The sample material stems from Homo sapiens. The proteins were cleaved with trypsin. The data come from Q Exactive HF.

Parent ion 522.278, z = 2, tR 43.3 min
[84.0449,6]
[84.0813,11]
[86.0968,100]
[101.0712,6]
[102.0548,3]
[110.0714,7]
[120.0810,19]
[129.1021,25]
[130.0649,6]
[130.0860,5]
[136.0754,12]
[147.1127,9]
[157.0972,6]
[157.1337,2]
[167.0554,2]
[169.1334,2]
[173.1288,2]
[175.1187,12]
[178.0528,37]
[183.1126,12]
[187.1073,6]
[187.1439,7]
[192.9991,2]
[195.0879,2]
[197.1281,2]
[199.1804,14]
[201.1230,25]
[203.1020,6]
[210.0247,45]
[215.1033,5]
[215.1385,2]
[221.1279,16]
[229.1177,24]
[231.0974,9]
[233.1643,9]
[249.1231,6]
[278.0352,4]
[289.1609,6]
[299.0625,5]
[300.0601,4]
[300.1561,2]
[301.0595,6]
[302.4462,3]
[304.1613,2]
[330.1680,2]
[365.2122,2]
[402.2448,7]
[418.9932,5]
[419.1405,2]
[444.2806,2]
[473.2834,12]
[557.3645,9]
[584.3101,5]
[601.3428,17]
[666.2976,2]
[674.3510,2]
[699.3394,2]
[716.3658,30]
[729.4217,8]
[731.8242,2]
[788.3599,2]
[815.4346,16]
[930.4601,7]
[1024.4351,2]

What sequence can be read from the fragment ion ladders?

The precursor m/z of 522.278 at charge 2+ translates to a neutral mass of 1042.541 Da.

In the y series, reading runs from the C-terminus and begins at water plus a proton (19.018):
y1 175.1187: +156.1009 = R
y2 289.1609: +114.0422 = N
y3 402.2448: +113.0839 = L/I
y4 473.2834: +71.0386 = A
y5 601.3428: +128.0594 = Q
y6 716.3658: +115.0230 = D
y7 815.4346: +99.0688 = V
y8 930.4601: +115.0255 = D
From the last y ion to the intact peptide (MH+): 113.09 = L/I

The peptide that matches is LDVDQALNR, with a calculated mass of 1042.541 Da. The steps do not tell L from I, so the letters chosen there are not shown by the ladders.

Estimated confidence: 99%
Ion assignments:
  175.1187 y(1)
  289.1609 y(2)
  402.2448 y(3)
  473.2834 y(4)
  601.3428 y(5)
  716.3658 y(6)
  815.4346 y(7)
  930.4601 y(8)
  229.1177 b(2)
  584.3101 y(5)-NH3
  699.3394 y(6)-NH3
  201.1230 a(2)
  187.1073 int DV-CO
  215.1033 int DV
  84.0449 imm Q-NH3
  86.0968 imm L/I
  101.0712 imm Q